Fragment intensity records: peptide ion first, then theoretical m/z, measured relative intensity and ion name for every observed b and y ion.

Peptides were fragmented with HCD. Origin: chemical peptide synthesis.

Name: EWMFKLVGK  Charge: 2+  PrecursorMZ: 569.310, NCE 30
147.113 210 y1
204.134 999 y2
303.203 420 y3
316.129 40 b2
416.287 220 y4
418.212 20 b6++
447.170 60 b3
594.238 60 b4
722.333 200 b5
835.417 390 b6
934.486 360 b7
991.507 170 b8

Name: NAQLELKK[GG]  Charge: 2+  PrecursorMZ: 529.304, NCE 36
186.087 420 b2
261.156 40 y1
314.146 689 b3
389.251 819 y2
427.230 50 b4
502.335 629 y3
631.377 659 y4
744.461 999 y5
797.452 50 b7
872.520 280 y6
943.557 80 y7

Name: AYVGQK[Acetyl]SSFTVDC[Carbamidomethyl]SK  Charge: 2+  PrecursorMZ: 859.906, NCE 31
147.113 40 y1
234.145 110 y2
235.108 819 b2
334.176 130 b3
391.198 60 b4
394.175 340 y3
509.202 549 y4
519.256 60 b5
600.782 60 y10++
608.271 240 y5
664.811 40 y11++
689.362 70 b6
693.322 10 y12++
709.319 400 y6
742.856 60 y13++
743.338 40 b13++
776.394 30 b7
856.387 350 y7
943.419 440 y8
1030.451 999 y9
1200.557 500 y10
1328.615 60 y11
1385.637 500 y12
1484.705 70 y13
1485.668 20 b13

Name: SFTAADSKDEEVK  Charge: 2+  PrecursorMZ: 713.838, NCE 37
147.113 470 y1
235.108 999 b2
246.181 400 y2
336.155 380 b3
375.224 80 y3
407.193 60 b4
417.714 100 y7++
475.227 80 y8++
478.230 30 b5
504.266 260 y4
510.746 130 y9++
546.264 140 y10++
593.257 20 b6
596.788 120 y11++
619.293 330 y5
670.322 60 y12++
680.289 20 b7
747.388 140 y6
834.420 460 y7
923.411 50 b9
949.447 350 y8
1020.484 490 y9
1052.453 20 b10
1091.521 320 y10
1181.496 40 b11
1192.569 250 y11

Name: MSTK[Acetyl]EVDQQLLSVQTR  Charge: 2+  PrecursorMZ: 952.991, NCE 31
175.119 80 y1
219.080 30 b2
276.167 130 y2
404.225 400 y3
490.233 100 b4
503.294 220 y4
590.326 839 y5
619.276 140 b5
703.410 519 y6
718.344 90 b6
816.494 370 y7
833.371 30 b7
944.552 380 y8
961.430 20 b8
1072.611 470 y9
1089.488 30 b9
1187.638 999 y10
1202.572 30 b10
1286.706 639 y11
1415.749 500 y12
1585.854 50 y13

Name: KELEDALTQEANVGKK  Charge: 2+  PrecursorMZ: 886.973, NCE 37
147.113 406 y1
258.145 468 b2
275.208 375 y2
332.229 999 y3
371.229 406 b3
431.298 500 y4
500.271 343 b4
545.341 406 y5
579.288 125 b10++
615.298 437 b5
616.378 687 y6
686.336 375 b6
745.420 406 y7
799.420 281 b7
873.479 156 y8
900.467 156 b8
974.527 874 y9
1087.611 343 y10
1158.648 375 y11
1273.675 312 y12
1402.717 219 y13

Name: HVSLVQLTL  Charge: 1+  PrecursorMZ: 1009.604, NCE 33
233.150 40 y2
237.135 999 b2
324.167 400 b3
437.251 599 b4
474.292 30 y4
536.319 619 b5
664.378 509 b6
777.462 280 b7
878.509 100 b8

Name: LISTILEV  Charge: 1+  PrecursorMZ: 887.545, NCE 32
227.175 901 b2
314.207 197 b3
415.255 999 b4
528.339 426 b5
641.423 49 b6
770.466 33 b7